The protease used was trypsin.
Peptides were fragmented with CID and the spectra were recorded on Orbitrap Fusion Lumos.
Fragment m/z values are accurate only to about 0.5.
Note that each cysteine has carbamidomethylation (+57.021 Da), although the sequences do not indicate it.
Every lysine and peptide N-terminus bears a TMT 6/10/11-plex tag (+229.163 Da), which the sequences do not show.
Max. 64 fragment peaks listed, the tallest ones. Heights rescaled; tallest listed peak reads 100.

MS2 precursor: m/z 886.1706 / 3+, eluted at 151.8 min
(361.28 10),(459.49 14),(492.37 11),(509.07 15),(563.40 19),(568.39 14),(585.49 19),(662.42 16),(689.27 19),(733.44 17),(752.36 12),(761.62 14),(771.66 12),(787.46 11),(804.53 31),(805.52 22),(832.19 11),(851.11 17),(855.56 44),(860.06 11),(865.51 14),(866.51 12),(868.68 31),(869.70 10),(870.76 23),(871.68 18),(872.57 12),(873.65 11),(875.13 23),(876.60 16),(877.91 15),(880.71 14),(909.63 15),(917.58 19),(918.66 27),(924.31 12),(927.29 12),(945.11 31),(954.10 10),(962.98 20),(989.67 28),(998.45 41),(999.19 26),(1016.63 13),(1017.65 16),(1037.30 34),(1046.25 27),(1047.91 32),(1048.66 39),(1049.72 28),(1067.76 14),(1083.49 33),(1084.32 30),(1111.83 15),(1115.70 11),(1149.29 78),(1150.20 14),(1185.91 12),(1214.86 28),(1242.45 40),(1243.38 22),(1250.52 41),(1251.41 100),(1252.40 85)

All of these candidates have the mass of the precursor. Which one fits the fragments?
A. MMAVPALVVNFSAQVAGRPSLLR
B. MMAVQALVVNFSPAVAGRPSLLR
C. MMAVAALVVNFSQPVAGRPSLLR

C
In terms of matched b and y ions, the counts are 9 for A, 10 for B and 18 for C.

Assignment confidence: 0.99
What each peak is: 585.49 [y5], 771.66 [y14 2+], 870.76 [y16 2+], 927.29 [y17 2+], 962.98 [y18 2+], 998.45 [y19 2+], 1047.91 [y20 2+], 1083.49 [y21 2+], 361.28 [b1], 492.37 [b2], 563.40 [b3], 662.42 [b4], 733.44 [b5], 804.53 [b6], 917.58 [b7], 1016.63 [b8], 1115.70 [b9], 689.27 [b11 2+], 568.39 [y5-NH3]